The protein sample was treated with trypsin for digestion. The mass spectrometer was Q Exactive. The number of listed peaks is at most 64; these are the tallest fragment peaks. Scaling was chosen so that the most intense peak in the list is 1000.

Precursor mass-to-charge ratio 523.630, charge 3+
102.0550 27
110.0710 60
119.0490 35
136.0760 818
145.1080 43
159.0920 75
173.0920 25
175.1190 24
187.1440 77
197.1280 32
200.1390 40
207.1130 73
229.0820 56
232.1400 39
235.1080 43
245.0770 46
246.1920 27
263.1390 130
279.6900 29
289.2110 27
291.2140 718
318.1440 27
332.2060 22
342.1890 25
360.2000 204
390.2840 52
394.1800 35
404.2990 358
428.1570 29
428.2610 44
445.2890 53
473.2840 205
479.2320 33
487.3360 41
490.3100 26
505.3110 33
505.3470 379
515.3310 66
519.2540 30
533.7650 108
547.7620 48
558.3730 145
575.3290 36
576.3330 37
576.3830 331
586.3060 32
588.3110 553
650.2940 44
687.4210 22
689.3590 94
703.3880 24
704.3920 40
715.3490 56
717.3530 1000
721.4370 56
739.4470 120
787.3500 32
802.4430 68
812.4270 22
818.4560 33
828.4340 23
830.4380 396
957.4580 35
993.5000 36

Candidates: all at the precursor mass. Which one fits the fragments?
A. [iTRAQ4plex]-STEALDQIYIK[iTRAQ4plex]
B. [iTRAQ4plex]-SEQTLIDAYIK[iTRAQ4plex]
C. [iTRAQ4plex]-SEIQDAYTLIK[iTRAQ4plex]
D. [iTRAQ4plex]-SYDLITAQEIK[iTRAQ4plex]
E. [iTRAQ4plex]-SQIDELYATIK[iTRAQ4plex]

Option E. How many b and y ions does each candidate match? 3 for A, 5 for B, 4 for C, 3 for D and 12 for E.

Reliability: near certain
Interpreted peaks:
imm. E 102.06
imm. Y 136.08
intact tag 145.11
int. AT 173.09
int. YA-CO 207.11
b1 232.14
int. YA 235.11
int. DE 245.08
y4-H2O²⁺ 279.69
y1 291.21
a2 332.21
b2-H2O 342.19
b2 360.20
y2 404.30
a3 445.29
b3 473.28
y3-H2O 487.34
y3 505.35
y4-H2O 558.37
y4 576.38
b4 588.31
a5 689.36
b5 717.35
y5-H2O 721.44
y5 739.45
a6 802.44
b6-H2O 812.43
b6 830.44
b7 993.50